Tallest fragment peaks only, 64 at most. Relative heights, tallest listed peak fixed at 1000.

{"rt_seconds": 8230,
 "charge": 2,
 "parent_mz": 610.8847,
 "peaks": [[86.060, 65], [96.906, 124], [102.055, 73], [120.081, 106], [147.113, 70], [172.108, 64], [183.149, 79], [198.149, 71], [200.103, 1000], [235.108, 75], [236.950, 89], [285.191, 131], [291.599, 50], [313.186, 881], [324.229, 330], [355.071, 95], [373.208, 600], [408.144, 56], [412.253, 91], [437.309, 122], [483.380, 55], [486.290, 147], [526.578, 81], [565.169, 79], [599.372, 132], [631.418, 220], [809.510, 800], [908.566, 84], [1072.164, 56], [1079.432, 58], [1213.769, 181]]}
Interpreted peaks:
147.11  y1 +K
373.21  y3 +PE
486.29  y4 +L
599.37  y5 +L
809.51  y7 +PI
908.57  y8 +V
200.10  b2 +(carb)-GV
313.19  b3 +L
412.25  b4 +V
172.11  a2
285.19  a3
324.23  int PIL
437.31  int PILL
102.06  Imm-E
Match: (carb)-GVLVPILLPEK
Estimated confidence: 85%
Modifications: carbamylation on the N-terminus | Molecular formula: C58H101N13O15 | Mass error: +0.7 ppm | Matched intensity: 75% | Backbone bonds with an ion: 7 of 10 | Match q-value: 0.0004 | Species: Rattus norvegicus | Order not shown by the fragments: G1-V2, P5-I6, P9-E10

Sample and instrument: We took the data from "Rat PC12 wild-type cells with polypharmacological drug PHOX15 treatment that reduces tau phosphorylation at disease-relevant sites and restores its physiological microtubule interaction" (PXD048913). Species sampled: Rattus norvegicus. For digestion, trypsin was used. Instrument used: Q Exactive.